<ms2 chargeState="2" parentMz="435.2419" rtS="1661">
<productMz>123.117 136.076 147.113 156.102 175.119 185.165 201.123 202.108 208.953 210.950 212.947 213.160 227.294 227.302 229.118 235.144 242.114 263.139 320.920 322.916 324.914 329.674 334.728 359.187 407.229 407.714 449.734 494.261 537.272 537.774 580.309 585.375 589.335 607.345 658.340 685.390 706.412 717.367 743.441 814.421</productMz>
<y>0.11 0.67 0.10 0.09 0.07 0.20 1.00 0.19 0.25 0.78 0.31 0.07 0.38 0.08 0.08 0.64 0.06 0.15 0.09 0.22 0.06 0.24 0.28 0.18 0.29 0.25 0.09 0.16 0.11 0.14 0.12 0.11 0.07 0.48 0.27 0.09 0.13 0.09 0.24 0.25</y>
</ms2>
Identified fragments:
  147.113 y1
  407.229 y3
  494.261 y4
  607.345 y5
  706.412 y6
  263.139 b2
  589.335 y5-H2O
  235.144 a2
  136.076 imm(Y)
Possible sequences:
- YVLSPYK - 99%
PTMs: none
Molecular formula: C43H64N8O11
Calculated mass: 868.4695 Da
Error: -0.2 ppm
Matched intensity: 29%
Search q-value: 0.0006
Source protein: Complement C5 (C5, P01031)
Protein positions: 347-353
Protein's organism: Homo sapiens

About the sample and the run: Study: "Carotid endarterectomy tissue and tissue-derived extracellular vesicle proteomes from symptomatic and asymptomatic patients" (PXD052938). The specimen is from Homo sapiens. The digest was prepared with trypsin. For these measurements the instrument was Orbitrap Exploris 480 and fragmentation was done by HCD.